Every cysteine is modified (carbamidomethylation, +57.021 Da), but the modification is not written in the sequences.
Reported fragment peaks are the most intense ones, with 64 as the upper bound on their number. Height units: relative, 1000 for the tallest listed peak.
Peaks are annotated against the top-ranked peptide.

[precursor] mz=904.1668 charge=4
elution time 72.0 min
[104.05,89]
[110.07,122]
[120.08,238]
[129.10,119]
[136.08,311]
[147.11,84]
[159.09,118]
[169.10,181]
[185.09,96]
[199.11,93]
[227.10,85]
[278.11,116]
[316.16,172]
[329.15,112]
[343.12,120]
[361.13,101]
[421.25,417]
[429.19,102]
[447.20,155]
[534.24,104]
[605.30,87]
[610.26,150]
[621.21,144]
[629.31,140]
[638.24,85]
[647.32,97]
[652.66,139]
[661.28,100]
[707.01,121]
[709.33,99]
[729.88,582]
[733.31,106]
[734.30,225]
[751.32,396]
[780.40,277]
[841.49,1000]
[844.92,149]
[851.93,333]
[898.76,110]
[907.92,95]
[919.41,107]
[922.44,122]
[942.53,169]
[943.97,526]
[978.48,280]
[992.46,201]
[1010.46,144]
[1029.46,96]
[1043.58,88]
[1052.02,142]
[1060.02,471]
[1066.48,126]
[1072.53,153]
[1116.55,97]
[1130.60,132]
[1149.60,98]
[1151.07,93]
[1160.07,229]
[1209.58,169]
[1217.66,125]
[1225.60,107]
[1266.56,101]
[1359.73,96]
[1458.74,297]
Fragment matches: imm M at 104.05, imm F at 120.08, y1-H2O at 129.10, imm Y at 136.08, y1 at 147.11, PA internal at 169.10, PS internal at 185.09, PT internal at 199.11, YN internal at 278.11, PAF internal at 316.16, PSGS internal at 329.15, b4-H2O at 343.12, b4 at 361.13, y8^2 at 421.25, PTET internal at 429.19, PAFM internal at 447.20, PAFMS internal at 534.24, b6-NH3 at 621.21, b6 at 638.24, PAFMSL internal at 647.32, y15^2 at 729.88, b7-H2O at 733.31, b7-NH3 at 734.30, b7 at 751.32, y16^2 at 780.40, y8 at 841.49, y17^2 at 844.92, b9 at 919.41, y9 at 942.53, y19^2 at 943.97, y20-H3PO4^2 at 978.48, y10 at 1043.58, y21-H3PO4^2 at 1060.02, b10 at 1066.48, y22-H3PO4^2 at 1116.55, y11 at 1130.60, y23-H3PO4^2 at 1160.07, y24-H3PO4^2 at 1225.60, y15 at 1458.74
Interpretation: SGSEYNLPAFMSLYS(+79.97)PTETPSGSSTTPSSGRPLK
Match confidence: confident
Other possibilities: -
Mods: phosphorylation on S15; Calculated monoisotopic mass: 3612.6331 Da; Matched intensity: 72%; Backbone bonds with an ion: 14 of 33; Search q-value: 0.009; Protein: Protein bassoon (Bsn, O88737); Species: Mus musculus; Precursor neutral mass: 3612.638 Da

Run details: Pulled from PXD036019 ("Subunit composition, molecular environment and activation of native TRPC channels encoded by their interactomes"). The study's record names Mus musculus and Rattus norvegicus. The sample: material: brain plasma membrane-enriched fraction; genotype: TRPC1 knockout; treatment: affinity purification with anti-TRPC1 antibodies (1A+1B); extract: solubilised in ComplexioLyte CL-91. The protease here was trypsin.